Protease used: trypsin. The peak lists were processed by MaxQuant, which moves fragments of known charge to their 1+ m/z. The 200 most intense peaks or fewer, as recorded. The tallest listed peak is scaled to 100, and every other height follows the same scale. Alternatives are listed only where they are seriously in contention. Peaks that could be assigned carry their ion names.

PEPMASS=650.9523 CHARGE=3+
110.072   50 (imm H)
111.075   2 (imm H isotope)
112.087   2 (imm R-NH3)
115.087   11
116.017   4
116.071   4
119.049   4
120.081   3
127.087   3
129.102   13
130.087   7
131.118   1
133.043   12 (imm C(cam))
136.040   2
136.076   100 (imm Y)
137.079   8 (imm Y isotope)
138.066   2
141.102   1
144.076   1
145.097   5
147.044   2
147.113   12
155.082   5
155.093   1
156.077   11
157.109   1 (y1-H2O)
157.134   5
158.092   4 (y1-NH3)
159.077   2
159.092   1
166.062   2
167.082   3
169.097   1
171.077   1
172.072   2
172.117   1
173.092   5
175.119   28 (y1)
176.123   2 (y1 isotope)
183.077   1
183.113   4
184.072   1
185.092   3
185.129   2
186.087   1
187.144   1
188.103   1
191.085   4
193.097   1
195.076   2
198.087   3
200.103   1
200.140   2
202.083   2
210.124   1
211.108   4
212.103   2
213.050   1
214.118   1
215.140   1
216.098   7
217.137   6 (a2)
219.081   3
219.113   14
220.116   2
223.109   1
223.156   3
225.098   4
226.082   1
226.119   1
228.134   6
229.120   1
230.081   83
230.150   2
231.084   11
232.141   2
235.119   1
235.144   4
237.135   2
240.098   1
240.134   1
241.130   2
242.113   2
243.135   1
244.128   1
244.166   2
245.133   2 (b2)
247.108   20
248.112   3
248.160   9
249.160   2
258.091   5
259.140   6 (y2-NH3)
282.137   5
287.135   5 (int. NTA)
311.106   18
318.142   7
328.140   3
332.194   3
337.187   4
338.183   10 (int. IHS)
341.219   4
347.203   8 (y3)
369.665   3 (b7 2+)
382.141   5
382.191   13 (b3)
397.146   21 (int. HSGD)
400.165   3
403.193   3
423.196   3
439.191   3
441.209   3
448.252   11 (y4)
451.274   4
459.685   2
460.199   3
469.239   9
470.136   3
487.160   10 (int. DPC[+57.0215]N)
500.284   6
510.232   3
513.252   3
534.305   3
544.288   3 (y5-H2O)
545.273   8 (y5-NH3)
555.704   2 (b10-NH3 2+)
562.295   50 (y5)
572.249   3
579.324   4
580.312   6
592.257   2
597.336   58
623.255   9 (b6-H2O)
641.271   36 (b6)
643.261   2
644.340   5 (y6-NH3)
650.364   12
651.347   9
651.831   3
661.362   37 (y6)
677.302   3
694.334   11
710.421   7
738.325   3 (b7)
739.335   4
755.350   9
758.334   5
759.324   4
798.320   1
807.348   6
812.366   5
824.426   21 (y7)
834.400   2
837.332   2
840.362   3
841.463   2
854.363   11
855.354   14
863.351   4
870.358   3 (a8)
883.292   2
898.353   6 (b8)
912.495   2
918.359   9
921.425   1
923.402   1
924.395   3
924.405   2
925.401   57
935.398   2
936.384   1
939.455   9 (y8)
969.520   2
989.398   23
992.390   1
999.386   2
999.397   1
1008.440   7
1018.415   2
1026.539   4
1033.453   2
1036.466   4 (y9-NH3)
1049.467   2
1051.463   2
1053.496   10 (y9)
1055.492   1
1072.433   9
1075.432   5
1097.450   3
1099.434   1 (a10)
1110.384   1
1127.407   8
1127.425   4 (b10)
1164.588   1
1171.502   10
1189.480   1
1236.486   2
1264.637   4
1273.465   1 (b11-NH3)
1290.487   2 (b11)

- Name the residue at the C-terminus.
  Arginine [R].

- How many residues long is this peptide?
  It has 17 residues.

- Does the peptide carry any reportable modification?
  Yes, the peptide carries carbamidomethylation on C8.

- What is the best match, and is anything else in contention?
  {"MIHSGDPC[+57.0215]NDYVNTATR": "secure"}

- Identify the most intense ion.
  m/z 136.076 is labelled imm Y, which refers to the immonium ion of tyrosine.

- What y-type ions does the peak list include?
  y1, y3, y4, y5, y6, y7, y8 and y9.

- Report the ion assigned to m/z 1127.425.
  The ion b10 gives the peak at m/z 1127.425; it corresponds to the first 10 residues (MIHSGDPCND), charge 1+.